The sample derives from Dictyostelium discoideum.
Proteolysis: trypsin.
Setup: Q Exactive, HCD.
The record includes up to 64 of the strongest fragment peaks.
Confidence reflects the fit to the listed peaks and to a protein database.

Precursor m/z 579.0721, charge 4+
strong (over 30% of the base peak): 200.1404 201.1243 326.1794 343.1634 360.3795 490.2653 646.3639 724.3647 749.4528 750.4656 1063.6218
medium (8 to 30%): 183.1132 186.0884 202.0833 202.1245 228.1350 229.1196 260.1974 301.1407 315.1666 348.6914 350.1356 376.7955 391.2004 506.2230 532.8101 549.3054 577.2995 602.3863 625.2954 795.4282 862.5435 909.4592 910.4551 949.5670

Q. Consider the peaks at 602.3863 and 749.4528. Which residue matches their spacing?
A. Observed difference: 147.0665. Matching residue: phenylalanine (F). Residue mass: 147.0684.

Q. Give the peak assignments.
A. 260.1974 (y(2)) | 315.1666 (internal KEG) | 343.1634 (internal NID) | 350.1356 (internal EGY) | 391.2004 (internal FDK) | 490.2653 (internal FDKV) | 549.3054 (a(5)) | 577.2995 (b(5)) | 602.3863 (y(5)) | 646.3639 (y(11)^2) | 724.3647 (b(6)) | 749.4528 (y(6)) | 862.5435 (y(7)) | 909.4592 (b(8)) | 910.4551 (b(8) iso1) | 949.5670 (y(8)) | 1063.6218 (y(9))

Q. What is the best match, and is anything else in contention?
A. VKEGYFANIDINSLFDKVIK
Match confidence: almost certain, 99%
Other candidates: none found